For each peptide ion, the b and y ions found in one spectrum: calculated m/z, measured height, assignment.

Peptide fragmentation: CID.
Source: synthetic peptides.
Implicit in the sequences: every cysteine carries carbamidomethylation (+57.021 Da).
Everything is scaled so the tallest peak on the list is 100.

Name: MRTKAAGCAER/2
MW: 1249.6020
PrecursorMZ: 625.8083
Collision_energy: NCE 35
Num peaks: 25
175.119 2 y(1)
288.149 1 b(2)
294.668 1 b(5)++
304.162 33 y(2)
330.187 1 b(6)++
332.148 1 y(6)++
375.199 100 y(3)
389.197 1 b(3)
438.713 1 b(8)++
474.231 1 b(9)++
482.237 1 y(9)++
517.292 1 b(4)
535.229 1 y(4)
560.288 1 y(10)++
588.329 33 b(5)
592.251 5 y(5)
659.366 1 b(6)
716.387 1 b(7)
734.325 1 y(7)
862.420 1 y(8)
876.418 3 b(8)
947.455 1 b(9)
963.468 1 y(9)
1076.498 2 b(10)
1119.569 1 y(10)

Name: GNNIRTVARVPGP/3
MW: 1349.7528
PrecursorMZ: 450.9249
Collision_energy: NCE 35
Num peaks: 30
172.072 5 b(2)
173.092 3 y(2)
263.161 1 y(5)++
270.145 10 y(3)
278.154 5 b(5)++
286.115 2 b(3)
298.679 4 y(6)++
328.677 2 b(6)++
348.214 7 y(7)++
369.213 11 y(4)
378.212 52 b(7)++
398.737 3 y(8)++
399.199 7 b(4)
413.730 4 b(8)++
476.788 16 y(9)++
491.781 2 b(9)++
525.314 10 y(5)
533.330 16 y(10)++
541.315 19 b(10)++
555.300 6 b(5)
589.841 1 b(11)++
590.352 28 y(11)++
596.352 100 y(6)
618.352 16 b(12)++
647.373 1 y(12)++
656.347 2 b(6)
695.420 3 y(7)
755.416 1 b(7)
796.468 4 y(8)
952.569 1 y(9)

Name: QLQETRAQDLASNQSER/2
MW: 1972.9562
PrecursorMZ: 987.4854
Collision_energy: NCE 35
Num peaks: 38
304.162 1 y(2)
370.208 1 b(3)
391.194 1 y(3)
499.251 1 b(4)
510.241 1 y(9)++
519.252 3 y(4)
535.765 1 b(9)++
574.271 1 y(10)++
592.307 1 b(10)++
600.299 1 b(5)
609.789 1 y(11)++
627.826 1 b(11)++
633.295 2 y(5)
687.840 1 y(12)++
720.327 5 y(6)
728.363 1 b(13)++
738.363 23 y(13)++
756.400 3 b(6)
791.364 7 y(7)
792.392 1 b(14)++
827.437 2 b(7)
866.914 1 y(15)++
904.448 100 y(8)
923.456 6 y(16)++
955.496 8 b(8)
1019.475 5 y(9)
1070.522 63 b(9)
1147.534 4 y(10)
1183.607 2 b(10)
1218.571 8 y(11)
1254.644 2 b(11)
1341.676 1 b(12)
1455.719 1 b(13)
1475.720 1 y(13)
1583.777 1 b(14)
1670.809 1 b(15)
1732.821 1 y(15)
1799.852 4 b(16)

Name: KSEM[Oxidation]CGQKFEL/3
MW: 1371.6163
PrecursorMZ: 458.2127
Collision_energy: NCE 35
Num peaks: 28
132.102 2 y(1)
173.092 1 b(3)++
216.134 1 b(2)
246.610 1 b(4)++
261.145 1 y(2)
326.625 1 b(5)++
332.687 1 y(5)++
345.177 1 b(3)
355.136 2 b(6)++
361.198 1 y(6)++
408.213 1 y(3)
419.165 2 b(7)++
441.213 3 y(7)++
483.213 1 b(8)++
492.212 1 b(4)
514.731 1 y(8)++
536.308 1 y(4)
556.747 9 b(9)++
579.252 1 y(9)++
621.268 100 b(10)++
652.243 1 b(5)
664.366 1 y(5)
709.264 1 b(6)
721.388 1 y(6)
837.323 1 b(7)
881.419 1 y(7)
965.418 1 b(8)
1028.454 1 y(8)

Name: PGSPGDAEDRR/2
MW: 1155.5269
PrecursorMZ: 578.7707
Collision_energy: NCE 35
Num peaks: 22
175.119 16 y(1)
242.114 9 b(3)
323.667 4 y(5)++
331.220 72 y(2)
339.166 5 b(4)
381.180 2 y(6)++
396.188 3 b(5)
446.247 13 y(3)
458.218 33 y(8)++
491.715 2 b(10)++
501.734 24 y(9)++
511.215 69 b(6)
530.244 8 y(10)++
582.252 1 b(7)
646.327 46 y(5)
711.294 9 b(8)
761.354 1 y(6)
818.375 2 y(7)
826.321 100 b(9)
982.422 11 b(10)
1002.460 2 y(9)
1059.481 1 y(10)

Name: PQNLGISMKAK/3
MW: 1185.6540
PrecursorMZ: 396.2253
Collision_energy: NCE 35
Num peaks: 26
147.113 3 y(1)
173.626 1 y(3)++
218.150 4 y(2)
226.119 9 b(2)
239.146 3 y(4)++
282.662 65 y(5)++
339.204 16 y(6)++
340.162 13 b(3)
346.245 15 y(3)
367.715 9 y(7)++
424.257 2 y(8)++
453.246 8 b(4)
477.285 25 y(4)
481.279 23 y(9)++
485.263 1 b(9)++
510.267 63 b(5)
520.781 4 b(10)++
545.308 14 y(10)++
564.317 100 y(5)
623.351 18 b(6)
677.401 8 y(6)
710.383 1 b(7)
734.423 4 y(7)
841.424 1 b(8)
847.507 1 y(8)
961.550 1 y(9)

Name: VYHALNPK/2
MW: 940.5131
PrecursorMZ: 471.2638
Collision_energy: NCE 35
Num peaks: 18
147.113 3 y(1)
236.121 2 b(4)++
236.150 2 y(4)++
244.166 12 y(2)
263.139 5 b(2)
340.198 100 y(6)++
358.208 12 y(3)
398.211 5 b(7)++
400.198 24 b(3)
421.730 23 y(7)++
471.235 1 b(4)
471.293 1 y(4)
542.330 24 y(5)
584.319 13 b(5)
679.389 35 y(6)
698.362 9 b(6)
795.415 6 b(7)
842.452 2 y(7)

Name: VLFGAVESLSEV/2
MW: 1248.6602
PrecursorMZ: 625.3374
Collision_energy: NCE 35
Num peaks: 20
213.160 4 b(2)
247.129 6 y(2)
334.161 24 y(3)
360.228 7 b(3)
417.250 7 b(4)
447.245 9 y(4)
488.287 48 b(5)
534.277 47 y(5)
587.355 100 b(6)
663.320 79 y(6)
716.398 60 b(7)
762.388 57 y(7)
803.430 10 b(8)
833.425 3 y(8)
890.447 19 y(9)
916.514 54 b(9)
1003.546 22 b(10)
1037.515 4 y(10)
1132.589 58 b(11)
1150.599 1 y(11)

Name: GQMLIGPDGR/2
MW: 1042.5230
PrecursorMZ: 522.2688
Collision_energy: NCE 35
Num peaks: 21
175.119 3 y(1)
186.087 8 b(2)
232.140 2 y(2)
251.124 1 y(5)++
307.666 1 y(6)++
317.128 9 b(3)
347.167 1 y(3)
364.208 1 y(7)++
430.212 32 b(4)
444.220 23 y(4)
493.758 6 y(9)++
501.242 100 y(5)
543.296 62 b(5)
600.317 17 b(6)
614.326 37 y(6)
697.370 1 b(7)
727.410 43 y(7)
812.397 2 b(8)
858.450 16 y(8)
869.419 3 b(9)
986.509 1 y(9)